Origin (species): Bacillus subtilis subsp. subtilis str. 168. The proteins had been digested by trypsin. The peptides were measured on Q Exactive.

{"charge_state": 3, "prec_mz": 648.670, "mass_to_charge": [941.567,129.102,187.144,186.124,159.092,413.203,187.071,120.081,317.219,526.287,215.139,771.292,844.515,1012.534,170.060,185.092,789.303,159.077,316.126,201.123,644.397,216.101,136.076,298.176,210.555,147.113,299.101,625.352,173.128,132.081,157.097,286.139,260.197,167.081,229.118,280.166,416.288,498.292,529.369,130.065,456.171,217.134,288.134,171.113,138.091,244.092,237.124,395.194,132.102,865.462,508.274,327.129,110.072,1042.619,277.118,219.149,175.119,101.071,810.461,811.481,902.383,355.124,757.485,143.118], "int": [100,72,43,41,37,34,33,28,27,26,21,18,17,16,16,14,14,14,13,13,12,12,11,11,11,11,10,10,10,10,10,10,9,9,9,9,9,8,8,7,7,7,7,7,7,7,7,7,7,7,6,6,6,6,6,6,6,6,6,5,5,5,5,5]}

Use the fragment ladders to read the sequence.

Converting the precursor at m/z 648.670 (3+) to neutral mass gives 1942.988 Da.

The y ladder begins at 19.018 (water plus a proton) and is read from the C-terminus:
y1 132.102: +113.084 = L/I
y2 260.197: +128.095 = K
y3 317.219: +57.022 = G
y4 416.288: +99.069 = V
y5 529.369: +113.081 = L/I
y6 644.397: +115.028 = D
y7 757.485: +113.088 = L/I
y8 844.515: +87.030 = S
y9 941.567: +97.052 = P
y10 1042.619: +101.052 = T
Step from the final y ion to the whole peptide (MH+): 901.38 = an unread stretch

b fragments, read from the N-terminus, starting with one proton (1.007):
b2 316.126: +315.119 = possibly E + W
b ion 789.303: +473.177 = an unread stretch
b ion 902.383: +113.080 = L/I

Reading, N- to C-terminus: [gap 315.119][gap 473.177]LTPSLDLVGKL (unresolved stretches are given as masses). Mass does not tell L from I, so L stands for either.

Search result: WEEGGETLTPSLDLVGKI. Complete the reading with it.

- WE: calculated 315.122, observed 315.119
- EGGET: calculated 473.176, observed 473.177
Peptide mass: 1942.989 Da (calculated).

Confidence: 0.99
Matched peaks: 132.102 = y1, 159.092 = immonium W, 244.092 = int. EGG, 260.197 = y2, 280.166 = int. PSL-H2O, 286.139 = int. TPS, 288.134 = a2, 298.176 = int. PSL, 316.126 = b2, 317.219 = y3, 413.203 = int. PSLD, 416.288 = y4, 526.287 = int. PSLDL, 529.369 = y5, 625.352 = int. PSLDLV, 644.397 = y6, 757.485 = y7, 771.292 = b7-H2O, 789.303 = b7, 844.515 = y8, 902.383 = b8, 941.567 = y9, 1042.619 = y10